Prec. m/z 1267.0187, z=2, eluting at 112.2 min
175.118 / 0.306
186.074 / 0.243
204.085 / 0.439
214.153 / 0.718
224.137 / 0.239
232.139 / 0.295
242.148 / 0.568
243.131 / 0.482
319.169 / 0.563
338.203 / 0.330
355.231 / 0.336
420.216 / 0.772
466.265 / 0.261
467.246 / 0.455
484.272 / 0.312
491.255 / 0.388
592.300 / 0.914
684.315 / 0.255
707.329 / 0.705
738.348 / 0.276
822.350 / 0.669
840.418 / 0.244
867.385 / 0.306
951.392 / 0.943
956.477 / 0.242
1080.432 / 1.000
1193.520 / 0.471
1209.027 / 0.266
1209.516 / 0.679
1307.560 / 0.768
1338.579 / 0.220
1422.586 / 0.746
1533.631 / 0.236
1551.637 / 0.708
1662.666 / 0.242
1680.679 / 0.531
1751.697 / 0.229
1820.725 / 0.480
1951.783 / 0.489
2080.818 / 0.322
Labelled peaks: 175.118 is y1 +R, 232.139 is y2 +G, 319.169 is y3 +S, 420.216 is y4 +T, 491.255 is y5 +A, 592.300 is y6 +T, 707.329 is y7 +D, 822.350 is y8 +D, 951.392 is y9 +E, 1080.432 is y10 +E, 1193.520 is y11 +L, 1307.560 is y12 +N, 1422.586 is y13 +D, 1551.637 is y14 +E, 1680.679 is y15 +E, 1751.697 is y16 +A, 242.148 is b2 +QI, 355.231 is b3 +L, 484.272 is b4 +E, 1533.631 is y14-H2O, 1662.666 is y15-H2O, 1820.725 is y17-H3PO4, 1951.783 is y18-H3PO4, 2080.818 is y19-H3PO4, 224.137 is b2-H2O, 338.203 is b3-NH3, 466.265 is b4-H2O, 467.246 is b4-NH3, 214.153 is a2, 243.131 is internal-LE
Leading candidate: QILEMS[+79.9663]AEEDNLEEDDTATSGR (almost certain, 99%)
PTMs: phosphorylation on S6; Monoisotopic mass: 2532.0211 Da; Error: +0.7 ppm; Explained intensity: 83%; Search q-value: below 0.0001; Order not shown by the fragments: Q1-I2, M5-S6

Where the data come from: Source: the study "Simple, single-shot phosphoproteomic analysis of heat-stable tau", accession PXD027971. The study's record names Macaca mulatta and Rattus norvegicus. Recorded for this sample: material: dorsolateral prefrontal cortex; time: 25.3 years of age; age group: aged; extract: heat-stable fraction, TiO2 phosphopeptide enrichment. The protease here was trypsin. The instrument used was Q Exactive.